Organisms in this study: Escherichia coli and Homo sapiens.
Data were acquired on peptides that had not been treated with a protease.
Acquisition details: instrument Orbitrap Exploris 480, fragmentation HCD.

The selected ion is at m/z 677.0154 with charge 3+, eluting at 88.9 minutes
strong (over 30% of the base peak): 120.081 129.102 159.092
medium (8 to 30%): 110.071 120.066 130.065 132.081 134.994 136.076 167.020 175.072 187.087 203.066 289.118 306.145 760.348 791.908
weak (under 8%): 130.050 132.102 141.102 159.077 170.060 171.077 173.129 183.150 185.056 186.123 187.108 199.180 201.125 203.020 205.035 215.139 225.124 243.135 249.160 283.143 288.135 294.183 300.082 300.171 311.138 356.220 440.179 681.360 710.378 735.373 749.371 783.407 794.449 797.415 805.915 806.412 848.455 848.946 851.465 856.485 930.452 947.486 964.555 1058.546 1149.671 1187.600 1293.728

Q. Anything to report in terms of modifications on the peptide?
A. None to report.

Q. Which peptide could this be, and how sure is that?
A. DSDGSGKLGLKEFYILWT - confident, 99%

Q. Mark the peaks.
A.
120.066 y1
120.081 immonium F
136.076 immonium Y
159.092 immonium W
175.072 a2
185.056 b2-H2O
186.123 internal GK
203.066 b2
283.143 internal FY-CO
288.135 y2-H2O
300.082 b3-H2O
300.171 internal LW
306.145 y2
311.138 internal FY
440.179 internal EFY
749.371 b14 2+
760.348 b8
805.915 b15 2+
806.412 b15 2+ isotope
856.485 y15 2+
930.452 b10
1058.546 b11
1187.600 b12

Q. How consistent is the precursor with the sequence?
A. theoretical_mz=677.0141; error=+2.0 ppm.